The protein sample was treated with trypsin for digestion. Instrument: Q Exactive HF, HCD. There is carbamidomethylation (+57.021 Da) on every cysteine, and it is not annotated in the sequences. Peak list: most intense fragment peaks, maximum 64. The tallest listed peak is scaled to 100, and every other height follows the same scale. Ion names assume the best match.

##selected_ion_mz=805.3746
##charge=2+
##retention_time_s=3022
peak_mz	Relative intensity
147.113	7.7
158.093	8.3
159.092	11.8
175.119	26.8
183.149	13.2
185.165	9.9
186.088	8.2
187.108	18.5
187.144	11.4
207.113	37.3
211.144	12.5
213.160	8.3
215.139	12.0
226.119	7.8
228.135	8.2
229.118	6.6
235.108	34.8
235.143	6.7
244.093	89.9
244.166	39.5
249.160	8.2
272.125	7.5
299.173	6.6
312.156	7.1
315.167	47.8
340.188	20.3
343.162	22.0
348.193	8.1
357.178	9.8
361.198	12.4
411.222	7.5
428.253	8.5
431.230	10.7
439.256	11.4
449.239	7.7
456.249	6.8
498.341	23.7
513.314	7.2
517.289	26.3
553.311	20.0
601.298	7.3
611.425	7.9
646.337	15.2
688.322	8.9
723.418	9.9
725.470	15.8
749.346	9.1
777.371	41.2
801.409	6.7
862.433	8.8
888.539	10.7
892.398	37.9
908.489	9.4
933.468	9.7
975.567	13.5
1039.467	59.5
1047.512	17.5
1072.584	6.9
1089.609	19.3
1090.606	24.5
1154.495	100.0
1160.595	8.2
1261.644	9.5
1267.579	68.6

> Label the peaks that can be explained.
175.119 (y(1)); 361.198 (y(2)); 517.289 (y(4)); 646.337 (y(5)); 777.371 (y(6)); 892.398 (y(7)); 1039.467 (y(8)); 1154.495 (y(9)); 1267.579 (y(10)); 244.093 (b(3)); 343.162 (b(4)); 456.249 (b(5)); 158.093 (y(1)-NH3); 315.167 (a(4)); 428.253 (a(5)); 185.165 (VL-CO internal); 213.160 (VL internal); 229.118 (LD internal); 272.125 (GDV internal); 159.092 (imm(W))

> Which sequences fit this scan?
AGDVLDFDMEGVWR (very high)

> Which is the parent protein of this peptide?
(thale cress) hypothetical protein (AT9943_LOCUS18057, A0A7G2F6H5), residues 169 to 182; it is shared, with other genes numbering 4.

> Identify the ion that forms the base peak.
The m/z 1154.495 peak is y(9), meaning the last 9 residues (DFDMEGVWR), charge 1+.

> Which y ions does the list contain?
y1, y2, y4, y5, y6, y7, y8, y9 and y10.

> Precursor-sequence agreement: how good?
The computed m/z is 805.3694; the error is therefore +6.5 ppm.